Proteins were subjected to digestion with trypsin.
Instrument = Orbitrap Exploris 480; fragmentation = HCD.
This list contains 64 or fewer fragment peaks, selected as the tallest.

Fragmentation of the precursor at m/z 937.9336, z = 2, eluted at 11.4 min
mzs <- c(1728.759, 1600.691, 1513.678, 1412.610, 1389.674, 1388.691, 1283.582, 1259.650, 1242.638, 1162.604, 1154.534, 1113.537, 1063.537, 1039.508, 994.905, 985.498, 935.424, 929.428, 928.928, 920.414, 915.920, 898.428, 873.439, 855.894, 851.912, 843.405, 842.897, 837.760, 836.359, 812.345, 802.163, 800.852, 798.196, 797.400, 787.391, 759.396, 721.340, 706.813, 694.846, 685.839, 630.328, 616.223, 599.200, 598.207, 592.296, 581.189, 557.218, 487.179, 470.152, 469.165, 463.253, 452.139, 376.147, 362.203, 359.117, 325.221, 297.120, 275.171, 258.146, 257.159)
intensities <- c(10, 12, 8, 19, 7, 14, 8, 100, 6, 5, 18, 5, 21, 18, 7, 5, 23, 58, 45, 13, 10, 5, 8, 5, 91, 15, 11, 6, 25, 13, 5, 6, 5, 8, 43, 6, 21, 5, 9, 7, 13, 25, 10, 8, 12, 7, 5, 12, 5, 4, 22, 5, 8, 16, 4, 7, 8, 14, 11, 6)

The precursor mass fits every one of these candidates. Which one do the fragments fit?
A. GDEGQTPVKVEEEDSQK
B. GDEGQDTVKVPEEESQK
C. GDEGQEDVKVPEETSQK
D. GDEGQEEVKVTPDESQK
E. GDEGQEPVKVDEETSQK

E fits best.

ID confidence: very high, 99%
Explained peaks:
y2: 275.171
y3: 362.203
y4: 463.253
y5: 592.296
y6: 721.340
y7: 836.359
y8: 935.424
y9: 1063.537
y10: 1162.604
y11: 1259.650
y11^2: 630.328
y12: 1388.691
y12^2: 694.846
y14^2: 787.391
y15^2: 851.912
b4: 359.117
b5: 487.179
b6: 616.223
b8: 812.345
b10: 1039.508
b11: 1154.534
b12: 1283.582
b13: 1412.610
b13^2: 706.813
b14: 1513.678
b15: 1600.691
b15^2: 800.852
b16: 1728.759
y2-H2O: 257.159
y2-NH3: 258.146
y11-NH3: 1242.638
y12-H2O^2: 685.839
y15-H2O^2: 842.897
y15-NH3^2: 843.405
b5-H2O: 469.165
b5-NH3: 470.152
b6-H2O: 598.207
b6-NH3: 599.200
prec-H2O^2: 928.928
prec-NH3^2: 929.428